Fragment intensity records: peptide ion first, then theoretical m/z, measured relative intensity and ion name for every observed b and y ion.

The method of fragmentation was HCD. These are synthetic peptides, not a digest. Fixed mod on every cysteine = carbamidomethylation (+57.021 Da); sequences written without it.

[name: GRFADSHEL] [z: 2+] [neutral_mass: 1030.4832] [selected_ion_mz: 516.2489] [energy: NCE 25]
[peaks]
1. 132.102	10 = y1
2. 214.130	10 = b2
3. 261.145	40 = y2
4. 386.180	420 = b7 2+
5. 398.203	30 = y3
6. 450.702	1000 = b8 2+
7. 485.235	170 = y4
8. 547.262	290 = b5
9. 600.262	10 = y5
10. 634.294	110 = b6
11. 771.353	200 = b7
12. 818.368	30 = y7

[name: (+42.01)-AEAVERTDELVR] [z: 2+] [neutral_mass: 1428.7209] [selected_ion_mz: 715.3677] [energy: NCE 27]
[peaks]
1. 175.119	900 = y1
2. 243.098	160 = b2
3. 274.187	60 = y2
4. 314.135	440 = b3
5. 387.271	340 = y3
6. 413.203	150 = b4
7. 444.749	580 = y7 2+
8. 516.314	890 = y4
9. 594.323	1000 = y10 2+
10. 631.341	90 = y5
11. 698.347	170 = b6
12. 914.421	780 = b8
13. 1043.464	390 = b9
14. 1156.548	250 = b10
15. 1255.616	460 = b11

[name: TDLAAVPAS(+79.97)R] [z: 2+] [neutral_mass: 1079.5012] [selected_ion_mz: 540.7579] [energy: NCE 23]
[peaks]
1. 175.119	40 = y1
2. 217.082	240 = b2
3. 330.166	450 = b3
4. 340.660	20 = y6 2+
5. 401.203	310 = b4
6. 432.721	100 = y8 2+
7. 472.240	410 = b5
8. 510.207	1000 = y4
9. 571.309	330 = b6
10. 609.276	420 = y5
11. 680.313	590 = y6
12. 751.350	470 = y7
13. 864.434	140 = y8

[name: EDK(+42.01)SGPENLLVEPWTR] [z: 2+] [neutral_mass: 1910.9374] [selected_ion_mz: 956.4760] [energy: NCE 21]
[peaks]
1. 175.119	40 = y1
2. 276.167	60 = y2
3. 415.182	130 = b3
4. 462.246	10 = y3
5. 502.214	100 = b4
6. 559.299	960 = y4
7. 677.362	20 = y11 2+
8. 688.341	1000 = y5
9. 705.872	60 = y12 2+
10. 749.388	30 = y13 2+
11. 785.331	30 = b7
12. 787.410	310 = y6
13. 834.441	150 = y14 2+
14. 899.374	40 = b8
15. 900.494	330 = y7
16. 1012.458	130 = b9
17. 1013.578	90 = y8
18. 1125.542	130 = b10
19. 1127.621	100 = y9
20. 1224.611	330 = b11
21. 1353.653	470 = b12
22. 1410.738	190 = y12
23. 1497.770	170 = y13

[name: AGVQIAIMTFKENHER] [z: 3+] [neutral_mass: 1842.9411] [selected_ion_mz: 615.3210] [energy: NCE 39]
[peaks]
1. 129.066	211 = b2
2. 175.119	1000 = y1
3. 228.134	368 = b3
4. 304.162	53 = y2
5. 356.193	53 = b4
6. 406.704	105 = y6 2+
7. 530.762	105 = y8 2+
8. 555.263	158 = y4
9. 596.282	158 = y9 2+
10. 684.306	158 = y5
11. 688.343	105 = y11 2+
12. 702.371	53 = b13 2+
13. 812.401	263 = y6
14. 959.469	211 = y7
15. 1060.517	263 = y8
16. 1191.557	211 = y9
17. 1304.642	53 = y10
18. 1375.679	105 = y11

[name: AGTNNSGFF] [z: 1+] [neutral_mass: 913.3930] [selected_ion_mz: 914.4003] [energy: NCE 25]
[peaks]
1. 313.155	95 = y2
2. 344.156	149 = b4
3. 458.199	297 = b5
4. 545.231	446 = b6
5. 571.251	365 = y5
6. 602.253	297 = b7
7. 749.321	1000 = b8

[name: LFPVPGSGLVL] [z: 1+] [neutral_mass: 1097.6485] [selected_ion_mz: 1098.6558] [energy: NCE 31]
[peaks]
1. 231.170	10 = y2
2. 261.160	110 = b2
3. 358.213	110 = b3
4. 457.281	30 = b4
5. 642.382	1000 = y7
6. 698.387	10 = b7
7. 741.451	20 = y8
8. 755.409	20 = b8
9. 838.503	130 = y9
10. 868.493	50 = b9
11. 967.561	30 = b10
12. 985.572	20 = y10

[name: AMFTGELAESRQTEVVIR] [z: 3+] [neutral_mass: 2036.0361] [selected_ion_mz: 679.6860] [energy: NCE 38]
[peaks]
1. 175.119	540 = y1
2. 203.085	270 = b2
3. 288.203	30 = y2
4. 350.153	30 = b3
5. 387.271	80 = y3
6. 486.340	180 = y4
7. 500.799	20 = y8 2+
8. 544.315	400 = y9 2+
9. 608.836	70 = y10 2+
10. 644.354	280 = y11 2+
11. 661.314	30 = b12 2+
12. 700.896	350 = y12 2+
13. 716.430	90 = y6
14. 765.418	120 = y13 2+
15. 793.928	860 = y14 2+
16. 844.452	1000 = y15 2+
17. 917.987	680 = y16 2+